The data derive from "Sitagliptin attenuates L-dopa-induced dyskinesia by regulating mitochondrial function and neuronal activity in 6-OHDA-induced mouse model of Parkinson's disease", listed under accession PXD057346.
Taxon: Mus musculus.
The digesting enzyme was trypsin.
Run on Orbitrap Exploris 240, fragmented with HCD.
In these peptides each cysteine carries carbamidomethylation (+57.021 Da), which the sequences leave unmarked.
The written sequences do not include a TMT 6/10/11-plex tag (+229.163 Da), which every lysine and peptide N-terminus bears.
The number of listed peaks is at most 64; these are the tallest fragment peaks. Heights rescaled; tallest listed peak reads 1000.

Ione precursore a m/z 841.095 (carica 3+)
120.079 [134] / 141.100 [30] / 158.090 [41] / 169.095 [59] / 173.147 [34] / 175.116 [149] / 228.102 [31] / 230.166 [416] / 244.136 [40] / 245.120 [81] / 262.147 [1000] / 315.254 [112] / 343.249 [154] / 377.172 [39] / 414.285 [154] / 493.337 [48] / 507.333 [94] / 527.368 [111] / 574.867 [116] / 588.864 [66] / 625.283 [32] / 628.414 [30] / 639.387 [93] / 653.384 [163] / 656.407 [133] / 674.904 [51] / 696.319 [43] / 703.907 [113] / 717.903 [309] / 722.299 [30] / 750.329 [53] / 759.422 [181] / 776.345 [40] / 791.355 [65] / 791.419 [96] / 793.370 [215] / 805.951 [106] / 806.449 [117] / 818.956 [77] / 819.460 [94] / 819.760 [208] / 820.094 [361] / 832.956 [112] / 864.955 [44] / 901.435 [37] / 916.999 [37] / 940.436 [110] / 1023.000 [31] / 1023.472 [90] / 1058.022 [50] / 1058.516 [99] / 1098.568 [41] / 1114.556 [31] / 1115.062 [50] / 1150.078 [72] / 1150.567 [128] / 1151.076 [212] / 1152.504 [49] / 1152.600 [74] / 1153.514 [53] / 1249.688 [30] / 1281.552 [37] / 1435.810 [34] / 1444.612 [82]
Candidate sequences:
1. LALEKYEEM[Oxidation]FPAFTDSR	near certain, 99%
Modified residues: oxidation on M9
Calculated mass: 2520.2976 Da
Bond coverage: 15 of 16
Protein: Beta-soluble NSF attachment protein (Napb, P28663)
Protein positions: 223-239
Protein's organism: Mus musculus
Observed mass: 2520.263 Da
Residues the ladder does not order: F13-T14
Assignments:
175.116  y1
262.147  y2
377.172  y3
625.283  y5
696.319  y6
793.370  y7
940.436  y8
343.249  b1
414.285  b2
527.368  b3
656.407  b4
507.333  b5++
588.864  b6++
653.384  b7++
717.903  b8++
791.419  b9++
864.955  b10++
158.090  y1-NH3
244.136  y2-H2O
245.120  y2-NH3
776.345  y7-NH3
1023.472  y9-CH4SO
1281.552  y11-CH4SO
1444.612  y12-CH4SO
315.254  a1
628.414  a4
819.760  prec-CH4SO+++
141.100  int. PA-CO
169.095  int. PA
120.079  Imm-F
230.166  tag ion
820.094  prec-CH4SO+++ iso1